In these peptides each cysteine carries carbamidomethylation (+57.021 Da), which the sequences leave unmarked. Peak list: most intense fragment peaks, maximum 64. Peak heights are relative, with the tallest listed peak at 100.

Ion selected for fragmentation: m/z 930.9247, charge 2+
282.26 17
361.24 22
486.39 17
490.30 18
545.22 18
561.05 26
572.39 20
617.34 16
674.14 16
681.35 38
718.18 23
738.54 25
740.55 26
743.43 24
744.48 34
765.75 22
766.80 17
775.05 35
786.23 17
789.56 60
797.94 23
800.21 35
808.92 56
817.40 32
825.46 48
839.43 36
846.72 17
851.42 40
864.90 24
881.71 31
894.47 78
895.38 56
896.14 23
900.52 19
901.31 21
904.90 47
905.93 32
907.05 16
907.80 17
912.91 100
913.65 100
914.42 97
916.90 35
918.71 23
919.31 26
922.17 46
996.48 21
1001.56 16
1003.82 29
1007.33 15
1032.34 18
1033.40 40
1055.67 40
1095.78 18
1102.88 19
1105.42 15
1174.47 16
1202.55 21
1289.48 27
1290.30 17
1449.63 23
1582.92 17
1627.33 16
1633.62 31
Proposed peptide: VQALCDAANEDLAEGER
Estimated confidence: 99%
Elemental formula: C74H121N23O31S
Monoisotopic mass: 1859.8320 Da
From protein: Malonyl-CoA:ACP transacylase (MAT) domain-containing protein (KP509_09G033400, A0A8T2U0B1)
Residues: 318-334
Order taken from the database: A3-L4, N9-E10, G15-R17
Marked peaks:
282.26  b3-17
361.24  y3
490.30  y4
561.05  y5
572.39  b5
674.14  y6
789.56  y7
817.40  y15^2
881.71  y16^2
901.31  y8-17
922.17  precursor-18^2
1032.34  y9
1174.47  y11
1289.48  y12
1290.30  y12 M+1
1449.63  y13
1633.62  y15

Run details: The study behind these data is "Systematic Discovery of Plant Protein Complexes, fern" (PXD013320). The biological source of the sample is Ceratopteris richardii. Sample details: run type: fraction series; material: frond extract; extract: native extract, size exclusion chromatography. Cleavage enzyme: trypsin. The peptides were measured on Orbitrap Fusion. Low-resolution MS/MS; allow 0.5 m/z on fragment masses.